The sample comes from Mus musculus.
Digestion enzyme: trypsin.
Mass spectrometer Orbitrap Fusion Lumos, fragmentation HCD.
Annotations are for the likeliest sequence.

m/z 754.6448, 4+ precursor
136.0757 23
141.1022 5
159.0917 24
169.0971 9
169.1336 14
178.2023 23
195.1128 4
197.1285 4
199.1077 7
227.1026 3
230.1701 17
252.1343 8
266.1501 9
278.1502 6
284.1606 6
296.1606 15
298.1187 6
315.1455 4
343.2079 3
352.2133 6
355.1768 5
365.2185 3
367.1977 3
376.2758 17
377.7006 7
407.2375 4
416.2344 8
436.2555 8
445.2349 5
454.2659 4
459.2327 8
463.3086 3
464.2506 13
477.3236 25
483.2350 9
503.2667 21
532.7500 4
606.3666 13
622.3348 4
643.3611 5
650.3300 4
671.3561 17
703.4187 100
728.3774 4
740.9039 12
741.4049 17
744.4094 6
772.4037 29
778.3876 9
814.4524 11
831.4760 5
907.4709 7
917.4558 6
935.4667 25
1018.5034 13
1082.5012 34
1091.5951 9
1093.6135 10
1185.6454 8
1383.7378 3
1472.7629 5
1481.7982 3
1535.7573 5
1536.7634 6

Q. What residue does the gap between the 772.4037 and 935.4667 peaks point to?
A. Taking the difference yields 163.0630, in agreement with tyrosine (Y), residue mass 163.0633.

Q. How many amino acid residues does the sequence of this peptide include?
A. 24 residues long.

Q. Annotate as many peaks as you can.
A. 376.2758 (y1) | 477.3236 (y2) | 606.3666 (y3) | 703.4187 (y4) | 352.2133 (y4^2+) | 831.4760 (y5) | 1185.6454 (y8) | 1383.7378 (y10) | 740.9039 (y11^2+) | 503.2667 (b3) | 671.3561 (b5) | 772.4037 (b6) | 935.4667 (b7) | 1082.5012 (b8) | 1535.7573 (b13) | 343.2079 (y4-18^2+) | 814.4524 (y5-17) | 407.2375 (y5-18^2+) | 917.4558 (b7-18) | 1018.5034 (b8-64) | 643.3611 (a5) | 744.4094 (a6) | 907.4709 (a7) | 141.1022 (int(PA-28)) | 169.0971 (int(PA)) | 169.1336 (int(PV-28)) | 195.1128 (int(PP)) | 197.1285 (int(PV)) | 199.1077 (int(PT)) | 227.1026 (int(EP)) | 266.1501 (int(APP)) | 278.1502 (int(PPT-18)) | 284.1606 (int(PVS)) | 296.1606 (int(PPT)) | 315.1455 (int(WQ)) | 355.1768 (int(PAW)) | 365.2185 (int(VAPP)) | 367.1977 (int(APPT)) | 454.2659 (int(PVSVA)) | 464.2506 (int(PPTPA)) | 483.2350 (int(PAWQ)) | 650.3300 (int(PPTPAW)) | 136.0757 (imm Y) | 159.0917 (imm W) | 230.1701 (tag ion) | 741.4049 (y11^2+ 13C) | 1536.7634 (b13 13C)

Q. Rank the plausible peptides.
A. (tmt)-GSEPATYM(ox)PVSVAPPTPAWQPETK(tmt)
Estimated confidence: confident, 98%

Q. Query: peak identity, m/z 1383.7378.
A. Ion y10 is the peak at m/z 1383.7378: the last 10 residues (PTPAWQPETK), charge 1+.

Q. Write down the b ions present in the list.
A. b3, b5, b6, b7, b8 and b13.